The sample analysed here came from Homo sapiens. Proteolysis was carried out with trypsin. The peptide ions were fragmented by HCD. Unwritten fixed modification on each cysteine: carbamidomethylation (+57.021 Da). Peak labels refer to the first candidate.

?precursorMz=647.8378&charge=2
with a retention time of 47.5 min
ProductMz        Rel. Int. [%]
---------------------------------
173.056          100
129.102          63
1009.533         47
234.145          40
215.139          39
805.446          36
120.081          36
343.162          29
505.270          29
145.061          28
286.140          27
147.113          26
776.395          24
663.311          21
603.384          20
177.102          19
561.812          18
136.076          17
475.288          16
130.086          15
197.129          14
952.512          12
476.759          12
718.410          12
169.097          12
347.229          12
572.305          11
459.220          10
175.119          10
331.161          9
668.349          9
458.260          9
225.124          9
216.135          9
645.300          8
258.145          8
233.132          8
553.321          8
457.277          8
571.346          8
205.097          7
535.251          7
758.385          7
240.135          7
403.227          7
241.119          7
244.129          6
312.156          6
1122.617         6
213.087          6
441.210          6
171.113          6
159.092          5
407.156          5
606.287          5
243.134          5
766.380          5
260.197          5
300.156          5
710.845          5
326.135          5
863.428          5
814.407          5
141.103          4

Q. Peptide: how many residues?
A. It has 11 residues.

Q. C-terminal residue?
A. Lysine, i.e. K.

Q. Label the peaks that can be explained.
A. 147.11 [y1] | 234.15 [y2] | 347.23 [y3] | 475.29 [y4] | 603.38 [y5] | 718.41 [y6] | 805.45 [y7] | 403.23 [y7++] | 952.51 [y8] | 476.76 [y8++] | 1009.53 [y9] | 505.27 [y9++] | 1122.62 [y10] | 561.81 [y10++] | 173.06 [b1] | 286.14 [b2] | 343.16 [b3] | 129.10 [y1-H2O] | 130.09 [y1-NH3] | 216.14 [y2-H2O] | 457.28 [y4-H2O] | 458.26 [y4-NH3] | 145.06 [a1] | 258.15 [a2] | 171.11 [internal IG] | 177.10 [internal GF-CO] | 205.10 [internal GF] | 244.13 [internal DK] | 331.16 [internal SDK] | 407.16 [internal GFSD] | 459.22 [internal SDKQ] | 120.08 [immonium F]

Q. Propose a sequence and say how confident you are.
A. [Carbamyl]-EIGFSDKQISK
Assignment confidence: secure
Close rivals: none

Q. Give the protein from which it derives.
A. Carbamoyl-phosphate synthase [ammonia], mitochondrial (CPS1, P31327), residues 909 to 919.